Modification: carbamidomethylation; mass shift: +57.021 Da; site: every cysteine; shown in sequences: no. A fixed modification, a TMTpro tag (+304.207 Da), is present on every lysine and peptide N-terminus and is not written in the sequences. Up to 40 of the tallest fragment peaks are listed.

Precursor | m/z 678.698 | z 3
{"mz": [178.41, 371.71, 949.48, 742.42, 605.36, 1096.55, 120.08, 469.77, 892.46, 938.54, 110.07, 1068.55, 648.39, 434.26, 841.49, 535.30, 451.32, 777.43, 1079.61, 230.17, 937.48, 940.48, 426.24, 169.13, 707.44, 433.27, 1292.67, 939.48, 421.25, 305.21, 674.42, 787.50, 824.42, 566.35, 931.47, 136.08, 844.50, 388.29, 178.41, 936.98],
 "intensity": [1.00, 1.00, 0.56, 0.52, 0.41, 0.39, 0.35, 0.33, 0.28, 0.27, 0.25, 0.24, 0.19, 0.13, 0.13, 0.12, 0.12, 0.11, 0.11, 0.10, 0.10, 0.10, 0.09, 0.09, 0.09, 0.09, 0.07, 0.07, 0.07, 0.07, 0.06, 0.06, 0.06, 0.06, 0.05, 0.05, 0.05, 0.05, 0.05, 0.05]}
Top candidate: ETLEDGFPVHD[-18.0106]GK [good, 90%]
Calculated mass: 2033.0715 Da | Explained intensity: 71% | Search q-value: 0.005 | Protein match: Heme oxygenase 2 (HMOX2, P30519) | Species: Homo sapiens | Neutral mass: 2033.072 Da | Stretches of unproven order: D11-G12
Explained peaks:
110.07: Imm-H
120.08: Imm-F
305.21: tag ion
371.71: y4++
421.25: y5++
434.26: b1
451.32: y1
469.77: y6++
535.30: b2
605.36: y3
648.39: b3
742.42: y4
777.43: b4
841.49: y5
892.46: b5
931.47: b6-H2O
938.54: y6
949.48: b6
1068.55: a7
1096.55: b7
1292.67: b9

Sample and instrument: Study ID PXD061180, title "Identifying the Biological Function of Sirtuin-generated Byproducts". The sample was prepared from Homo sapiens. Experimental condition: strain: HCT116; material: cell lysate; extract: soluble fraction after 48-58 °C heat gradient; multiplexed treatments: water control, O-acetyl-ADP-ribose, ADP-ribose, nicotinamide, NAD, AMP (1 mM each). Peptides were produced with trypsin as the protease. Acquisition: HCD on Orbitrap Fusion Lumos.